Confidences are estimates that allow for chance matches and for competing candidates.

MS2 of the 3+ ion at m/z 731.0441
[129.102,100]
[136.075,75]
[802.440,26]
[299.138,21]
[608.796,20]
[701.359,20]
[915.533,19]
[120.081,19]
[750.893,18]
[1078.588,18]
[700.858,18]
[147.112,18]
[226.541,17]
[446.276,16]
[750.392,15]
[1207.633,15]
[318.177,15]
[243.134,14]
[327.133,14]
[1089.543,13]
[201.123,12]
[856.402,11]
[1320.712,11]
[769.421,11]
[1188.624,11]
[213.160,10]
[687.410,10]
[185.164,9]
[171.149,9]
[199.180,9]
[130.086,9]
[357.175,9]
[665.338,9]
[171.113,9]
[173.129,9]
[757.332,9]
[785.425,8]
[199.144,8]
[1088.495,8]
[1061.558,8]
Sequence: YYLLSPDKELLVMNFSMK [60%]; else other [40%]
Measured neutral mass: 2190.110 Da
Fragment annotation: 147.112 y1; 757.332 y6; 856.402 y7; 327.133 b2; 129.102 y1-H2O; 130.086 y1-NH3; 299.138 a2; 120.081 imm(F); 136.075 imm(Y)

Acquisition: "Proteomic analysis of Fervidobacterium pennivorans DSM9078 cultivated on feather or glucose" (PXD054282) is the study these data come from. The specimen is from Fervidobacterium pennivorans DSM 9078. The sample: strain: DSM 9078; genome: CP003260. The proteins were cleaved with trypsin. Tandem mass spectra were obtained on Orbitrap Exploris 480.